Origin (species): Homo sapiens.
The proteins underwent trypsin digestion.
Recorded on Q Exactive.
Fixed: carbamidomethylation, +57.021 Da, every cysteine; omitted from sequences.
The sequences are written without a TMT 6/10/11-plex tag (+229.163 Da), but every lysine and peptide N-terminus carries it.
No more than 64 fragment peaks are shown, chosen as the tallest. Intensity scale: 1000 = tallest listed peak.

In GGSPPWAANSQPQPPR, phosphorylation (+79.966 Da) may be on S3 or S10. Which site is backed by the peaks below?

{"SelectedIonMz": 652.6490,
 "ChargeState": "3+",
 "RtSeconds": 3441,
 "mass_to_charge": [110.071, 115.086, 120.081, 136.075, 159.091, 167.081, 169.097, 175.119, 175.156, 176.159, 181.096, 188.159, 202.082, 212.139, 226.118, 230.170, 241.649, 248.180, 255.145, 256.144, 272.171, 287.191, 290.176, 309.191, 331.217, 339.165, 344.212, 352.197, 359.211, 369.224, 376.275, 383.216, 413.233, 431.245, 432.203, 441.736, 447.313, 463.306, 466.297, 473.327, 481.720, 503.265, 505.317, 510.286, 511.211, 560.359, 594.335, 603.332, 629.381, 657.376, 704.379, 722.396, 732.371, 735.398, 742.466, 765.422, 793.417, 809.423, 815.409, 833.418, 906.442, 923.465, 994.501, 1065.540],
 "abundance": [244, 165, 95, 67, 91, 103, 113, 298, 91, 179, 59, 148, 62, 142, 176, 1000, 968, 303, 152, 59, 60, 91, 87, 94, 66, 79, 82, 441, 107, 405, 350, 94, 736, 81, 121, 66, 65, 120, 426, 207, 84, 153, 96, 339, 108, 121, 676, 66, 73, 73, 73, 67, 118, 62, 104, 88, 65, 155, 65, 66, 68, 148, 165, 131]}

The modification sits at S3, so the peptide is GGS[Phospho]PPWAANSQPQPPR. S3, not S10, is consistent with y7 at 809.423, y8 at 923.465 and y9 at 994.501.

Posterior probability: 99%
Assigned peaks:
m/z 175.119: y1
m/z 272.171: y2
m/z 369.224: y3
m/z 594.335: y5
m/z 722.396: y6
m/z 809.423: y7
m/z 923.465: y8
m/z 994.501: y9
m/z 1065.540: y10
m/z 287.191: b1
m/z 344.212: b2
m/z 511.211: b3
m/z 255.145: y2-NH3
m/z 352.197: y3-NH3
m/z 906.442: y8-NH3
m/z 413.233: b3-H3PO4
m/z 510.286: b4-H3PO4
m/z 793.417: b6-H3PO4
m/z 159.091: Imm-W
m/z 230.170: cleaved tag